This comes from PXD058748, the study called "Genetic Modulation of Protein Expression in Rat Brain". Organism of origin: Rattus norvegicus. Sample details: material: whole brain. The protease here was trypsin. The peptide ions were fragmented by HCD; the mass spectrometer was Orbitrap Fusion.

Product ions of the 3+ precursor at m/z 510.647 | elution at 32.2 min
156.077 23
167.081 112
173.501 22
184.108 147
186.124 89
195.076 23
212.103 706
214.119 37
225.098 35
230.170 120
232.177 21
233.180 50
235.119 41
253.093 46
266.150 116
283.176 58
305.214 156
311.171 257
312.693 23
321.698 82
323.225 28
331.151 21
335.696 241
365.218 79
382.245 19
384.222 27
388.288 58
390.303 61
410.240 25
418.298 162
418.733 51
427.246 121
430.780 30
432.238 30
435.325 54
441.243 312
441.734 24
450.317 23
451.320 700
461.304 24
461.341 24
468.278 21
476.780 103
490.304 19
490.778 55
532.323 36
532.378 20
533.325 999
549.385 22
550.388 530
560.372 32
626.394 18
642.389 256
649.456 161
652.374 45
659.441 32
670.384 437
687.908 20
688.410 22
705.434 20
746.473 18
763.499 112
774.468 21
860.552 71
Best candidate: [+304.2071]-LDHPNVVK[+304.2071]
Posterior probability: 99%
Alternatives: nothing close
Monoisotopic mass: 1528.9223 Da
Bonds covered: 7 of 7
Source protein: Calcium/calmodulin-dependent protein kinase kinase 2 (Camkk2, O88831)
Location: 242-249
Protein's organism: Rattus norvegicus
Order not shown by the fragments: none
Marked peaks: internal PN-28 (184.11) | internal NV-28 (186.12) | internal PN (212.10) | internal NV (214.12) | internal DH-28 (225.10) | internal HP (235.12) | internal DH (253.09) | whole tag (305.21) | internal PNV (311.17) | b3(2+) (335.70) | b4(2+) (384.22) | a1 (390.30) | internal PNVV (410.24) | b1 (418.30) | y5(2+) (430.78) | b5-18(2+) (432.24) | b5(2+) (441.24) | y1 (451.32) | b6(2+) (490.78) | y2-18 (532.38) | b2 (533.33) | y2 (550.39) | a3 (642.39) | y3 (649.46) | b3-18 (652.37) | b3 (670.38) | y4-17 (746.47) | y4 (763.50) | y5 (860.55)